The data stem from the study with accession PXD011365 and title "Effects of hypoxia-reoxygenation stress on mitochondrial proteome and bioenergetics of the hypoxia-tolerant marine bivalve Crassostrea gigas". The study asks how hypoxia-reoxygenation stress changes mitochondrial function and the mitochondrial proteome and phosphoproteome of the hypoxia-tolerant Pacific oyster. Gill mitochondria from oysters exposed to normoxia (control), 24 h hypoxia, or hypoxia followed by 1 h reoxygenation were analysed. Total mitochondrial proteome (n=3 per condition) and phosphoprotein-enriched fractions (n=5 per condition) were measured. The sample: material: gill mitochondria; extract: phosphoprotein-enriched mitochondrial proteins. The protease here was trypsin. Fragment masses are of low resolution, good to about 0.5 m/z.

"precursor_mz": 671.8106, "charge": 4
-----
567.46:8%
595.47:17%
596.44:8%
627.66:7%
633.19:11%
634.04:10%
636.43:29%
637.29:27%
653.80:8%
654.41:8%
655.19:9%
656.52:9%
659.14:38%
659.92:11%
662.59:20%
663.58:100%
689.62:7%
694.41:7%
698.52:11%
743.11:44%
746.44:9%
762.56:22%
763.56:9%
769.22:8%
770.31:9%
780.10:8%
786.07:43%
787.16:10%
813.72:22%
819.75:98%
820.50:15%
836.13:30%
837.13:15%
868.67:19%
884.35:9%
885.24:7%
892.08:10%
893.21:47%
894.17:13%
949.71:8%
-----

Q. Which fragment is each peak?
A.
* 567.46 = y5
* 884.35 = y8 +DAM
* 762.56 = y13(2+)
* 836.13 = y14(2+) +F
* 893.21 = y15(2+) +N
* 786.07 = y20(3+)
* 819.75 = y21(3+) +T
* 659.14 = b6
* 769.22 = y7 or b7-H2O

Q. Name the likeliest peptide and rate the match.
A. NNTEAEQLNFEQNMHDAMAVIHK (secure, 99%)

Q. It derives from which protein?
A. Ubiquitin carboxyl-terminal hydrolase (CGI_10018382, K1R2Y0), residues 234 to 256; the same sequence is also encoded elsewhere (other genes: 2).

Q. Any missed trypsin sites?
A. No missed cleavages.

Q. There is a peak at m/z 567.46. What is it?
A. m/z: 567.46 | Ion: y5 | Description: the last 5 residues (AVIHK), charge 1+